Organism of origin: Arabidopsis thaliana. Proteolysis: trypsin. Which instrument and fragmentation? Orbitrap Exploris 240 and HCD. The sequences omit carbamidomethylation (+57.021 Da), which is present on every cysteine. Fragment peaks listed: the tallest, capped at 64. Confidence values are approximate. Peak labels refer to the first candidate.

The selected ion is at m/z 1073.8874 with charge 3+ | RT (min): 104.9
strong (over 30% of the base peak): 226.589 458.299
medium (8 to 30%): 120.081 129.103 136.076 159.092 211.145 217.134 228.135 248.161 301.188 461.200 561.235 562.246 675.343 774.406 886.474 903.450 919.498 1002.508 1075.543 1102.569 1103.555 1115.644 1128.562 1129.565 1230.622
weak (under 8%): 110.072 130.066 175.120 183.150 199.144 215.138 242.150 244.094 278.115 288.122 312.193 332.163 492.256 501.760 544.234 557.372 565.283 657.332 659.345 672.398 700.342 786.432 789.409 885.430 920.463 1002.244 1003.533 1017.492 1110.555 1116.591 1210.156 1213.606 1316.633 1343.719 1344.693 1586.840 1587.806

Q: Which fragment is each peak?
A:
120.081 imm. F
129.103 y1-18
136.076 imm. Y
183.150 int(PL-28)
211.145 int(PL)
215.138 int(TL)
217.134 a2
228.135 int(NI)
242.150 int(QL)
244.094 int(NE)
248.161 y2
278.115 int(YN)
312.193 int(PLT)
332.163 b3
458.299 y4
461.200 b4
492.256 y9-18(2+)
544.234 b5-18
557.372 y5
562.246 b5
657.332 b6-18
672.398 y6
675.343 b6
774.406 b7
885.430 b8-18
886.474 y8
903.450 b8
1002.508 b9
1102.569 y10
1213.606 y11-17
1230.622 y11
1343.719 y12

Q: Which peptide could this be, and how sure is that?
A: {"PFSETLVEVLYNINEQLQTDDVDVPLTK": "99%"}

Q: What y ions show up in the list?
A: y2, y4, y5, y6, y8, y10, y11 and y12.

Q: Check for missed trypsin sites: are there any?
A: The peptide contains none.